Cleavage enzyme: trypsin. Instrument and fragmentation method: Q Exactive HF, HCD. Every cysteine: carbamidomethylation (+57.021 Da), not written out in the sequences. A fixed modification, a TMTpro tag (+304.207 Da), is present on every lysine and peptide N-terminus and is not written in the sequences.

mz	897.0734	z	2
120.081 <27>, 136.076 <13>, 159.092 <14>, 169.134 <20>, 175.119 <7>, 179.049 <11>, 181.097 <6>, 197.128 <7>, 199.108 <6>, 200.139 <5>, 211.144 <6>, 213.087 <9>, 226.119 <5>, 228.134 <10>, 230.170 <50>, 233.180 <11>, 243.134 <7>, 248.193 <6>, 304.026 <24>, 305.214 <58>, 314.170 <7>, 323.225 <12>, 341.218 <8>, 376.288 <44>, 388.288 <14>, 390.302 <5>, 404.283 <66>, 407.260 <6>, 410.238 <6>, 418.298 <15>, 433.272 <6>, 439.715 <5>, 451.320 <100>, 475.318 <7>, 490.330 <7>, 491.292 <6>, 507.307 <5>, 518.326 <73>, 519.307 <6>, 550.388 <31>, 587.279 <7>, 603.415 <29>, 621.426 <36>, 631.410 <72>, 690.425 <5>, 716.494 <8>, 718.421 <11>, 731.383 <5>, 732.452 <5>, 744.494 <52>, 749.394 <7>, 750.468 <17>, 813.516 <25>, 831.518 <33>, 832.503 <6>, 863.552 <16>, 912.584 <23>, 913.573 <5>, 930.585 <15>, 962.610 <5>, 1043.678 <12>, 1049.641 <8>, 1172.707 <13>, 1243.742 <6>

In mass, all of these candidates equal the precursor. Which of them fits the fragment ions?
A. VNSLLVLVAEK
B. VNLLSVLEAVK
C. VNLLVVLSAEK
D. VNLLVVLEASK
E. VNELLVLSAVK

Answer: B

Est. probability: 99%
Peaks accounted for: 200.139 = NL-CO internal, 228.134 = NL internal, 243.134 = LE internal, 305.214 = tag ion, 314.170 = LEA internal, 341.218 = NLL internal, 376.288 = a1, 404.283 = b1, 451.320 = y1, 490.330 = a2, 518.326 = b2, 550.388 = y2, 603.415 = a3, 621.426 = y3, 631.410 = b3, 716.494 = a4, 732.452 = y4-H2O, 744.494 = b4, 750.468 = y4, 813.516 = b5-H2O, 831.518 = b5, 863.552 = y5, 912.584 = b6-H2O, 913.573 = b6-NH3, 1043.678 = b7